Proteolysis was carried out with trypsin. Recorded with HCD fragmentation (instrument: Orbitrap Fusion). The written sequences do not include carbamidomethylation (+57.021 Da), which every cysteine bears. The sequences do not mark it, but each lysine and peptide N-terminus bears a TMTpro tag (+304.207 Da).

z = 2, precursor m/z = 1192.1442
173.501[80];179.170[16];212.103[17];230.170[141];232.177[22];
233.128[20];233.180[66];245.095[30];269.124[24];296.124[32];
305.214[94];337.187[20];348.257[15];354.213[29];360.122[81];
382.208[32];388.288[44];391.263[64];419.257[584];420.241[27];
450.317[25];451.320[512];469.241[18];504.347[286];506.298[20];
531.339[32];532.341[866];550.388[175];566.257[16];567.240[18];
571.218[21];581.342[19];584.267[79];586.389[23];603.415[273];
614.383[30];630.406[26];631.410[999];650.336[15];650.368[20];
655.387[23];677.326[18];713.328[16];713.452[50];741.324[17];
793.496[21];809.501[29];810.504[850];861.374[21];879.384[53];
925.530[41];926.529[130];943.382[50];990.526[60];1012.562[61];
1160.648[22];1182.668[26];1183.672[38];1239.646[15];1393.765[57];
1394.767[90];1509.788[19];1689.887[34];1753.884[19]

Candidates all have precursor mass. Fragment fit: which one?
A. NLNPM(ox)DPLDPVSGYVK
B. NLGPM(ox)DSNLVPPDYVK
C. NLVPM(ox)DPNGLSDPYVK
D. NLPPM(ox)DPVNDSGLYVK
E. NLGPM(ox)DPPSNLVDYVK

C
The counts of b and y ions that match are 5 for A, 6 for B, 12 for C, 5 for D and 5 for E.

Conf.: high, 99%
Assigned peaks:
* 451.320 = y1
* 550.388 = y2
* 713.452 = y3
* 810.504 = y4
* 925.530 = y5
* 1012.562 = y6
* 1182.668 = y8
* 1393.765 = y10
* 419.257 = b1
* 532.341 = b2
* 631.410 = b3
* 990.526 = b6
* 614.383 = b3-NH3
* 926.529 = b6-CH4SO
* 1394.767 = b11-CH4SO
* 1509.788 = b12-CH4SO
* 391.263 = a1
* 504.347 = a2
* 603.415 = a3
* 212.103 = internal PN
* 245.095 = internal PM(ox)
* 269.124 = internal PNG
* 360.122 = internal PM(ox)D
* 382.208 = internal PNGL
* 469.241 = internal PNGLS
* 571.218 = internal PM(ox)DPN
* 584.267 = internal PNGLSD
* 305.214 = intact tag
* 1183.672 = y8 isotope